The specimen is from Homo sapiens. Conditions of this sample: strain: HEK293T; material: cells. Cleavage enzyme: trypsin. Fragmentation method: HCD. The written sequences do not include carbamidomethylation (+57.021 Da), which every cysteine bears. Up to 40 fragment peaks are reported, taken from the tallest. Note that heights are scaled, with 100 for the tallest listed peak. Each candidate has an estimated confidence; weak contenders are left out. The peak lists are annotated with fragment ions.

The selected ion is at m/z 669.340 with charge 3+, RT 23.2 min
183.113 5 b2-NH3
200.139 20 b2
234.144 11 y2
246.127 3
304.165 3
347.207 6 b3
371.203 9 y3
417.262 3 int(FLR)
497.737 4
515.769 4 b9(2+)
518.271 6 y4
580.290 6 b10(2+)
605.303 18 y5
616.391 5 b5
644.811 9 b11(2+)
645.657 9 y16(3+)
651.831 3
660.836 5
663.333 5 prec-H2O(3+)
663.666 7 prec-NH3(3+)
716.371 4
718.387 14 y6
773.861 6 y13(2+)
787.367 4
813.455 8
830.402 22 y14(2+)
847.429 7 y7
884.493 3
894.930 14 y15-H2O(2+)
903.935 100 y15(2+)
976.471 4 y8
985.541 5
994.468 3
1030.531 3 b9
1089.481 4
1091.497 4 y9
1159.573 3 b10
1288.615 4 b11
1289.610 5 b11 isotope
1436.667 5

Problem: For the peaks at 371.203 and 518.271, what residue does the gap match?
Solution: Delta = 147.068; match: phenylalanine (F) (residue mass 147.068).

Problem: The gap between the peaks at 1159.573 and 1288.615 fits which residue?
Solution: They sit 129.042 apart, and that matches glutamate (E) (residue mass 129.043).

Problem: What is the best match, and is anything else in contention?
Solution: AKFLRPSDDEELSFHSK
Probability correct: 99%